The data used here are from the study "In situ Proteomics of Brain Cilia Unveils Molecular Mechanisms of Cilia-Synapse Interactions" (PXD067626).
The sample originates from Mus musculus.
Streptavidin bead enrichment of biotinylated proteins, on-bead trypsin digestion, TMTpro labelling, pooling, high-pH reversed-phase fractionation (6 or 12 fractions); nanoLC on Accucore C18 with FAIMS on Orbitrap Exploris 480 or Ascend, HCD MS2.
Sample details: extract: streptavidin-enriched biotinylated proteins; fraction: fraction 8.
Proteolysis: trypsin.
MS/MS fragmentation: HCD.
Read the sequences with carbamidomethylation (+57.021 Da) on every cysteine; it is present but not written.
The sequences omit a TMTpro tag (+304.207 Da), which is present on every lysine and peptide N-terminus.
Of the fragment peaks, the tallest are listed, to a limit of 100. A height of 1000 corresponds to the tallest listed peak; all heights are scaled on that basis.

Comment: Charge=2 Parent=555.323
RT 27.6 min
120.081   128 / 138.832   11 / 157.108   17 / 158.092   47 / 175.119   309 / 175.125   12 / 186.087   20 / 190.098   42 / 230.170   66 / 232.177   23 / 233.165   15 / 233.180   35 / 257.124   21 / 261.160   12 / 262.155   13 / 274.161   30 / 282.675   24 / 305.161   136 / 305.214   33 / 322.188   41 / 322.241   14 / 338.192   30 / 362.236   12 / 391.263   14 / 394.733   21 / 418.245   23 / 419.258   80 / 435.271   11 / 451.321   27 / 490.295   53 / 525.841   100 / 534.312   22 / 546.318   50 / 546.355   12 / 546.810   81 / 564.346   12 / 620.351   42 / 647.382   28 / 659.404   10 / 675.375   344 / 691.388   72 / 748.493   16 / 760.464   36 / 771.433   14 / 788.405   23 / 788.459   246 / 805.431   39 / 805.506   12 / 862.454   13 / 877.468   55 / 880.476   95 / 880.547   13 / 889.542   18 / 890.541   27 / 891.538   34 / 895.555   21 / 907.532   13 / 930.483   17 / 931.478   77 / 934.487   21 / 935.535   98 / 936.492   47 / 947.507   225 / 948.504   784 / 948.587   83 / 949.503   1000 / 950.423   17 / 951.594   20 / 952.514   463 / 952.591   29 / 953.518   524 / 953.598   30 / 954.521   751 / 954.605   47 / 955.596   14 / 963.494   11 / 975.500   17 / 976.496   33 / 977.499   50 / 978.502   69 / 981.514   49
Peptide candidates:
#1 NAGQIFR (confidence 95%)
Modified residues: only the fixed ones; Formula: C43[13C]7H81N13[15N]2O13; Intensity explained: 27%; Bond coverage: 5 of 6; Source protein: Synaptojanin-1 (Synj1, Q8CHC4); Precursor neutral mass: 1108.631 Da
Matched peaks:
  120.081 imm(F)
  157.108 y1-H2O
  158.092 y1-NH3
  175.119 y1
  257.124 int AGQ
  305.161 y2-NH3
  305.214 intact tag
  322.188 y2
  391.263 a1
  418.245 y3-NH3
  419.258 b1
  435.271 y3
  490.295 b2
  546.318 precursor-H2O 2+
  546.810 precursor-NH3 2+
  620.351 y5
  647.382 a4
  675.375 b4
  691.388 y6
  760.464 a5
  771.433 b5-NH3
  788.459 b5
  907.532 a6
  935.535 b6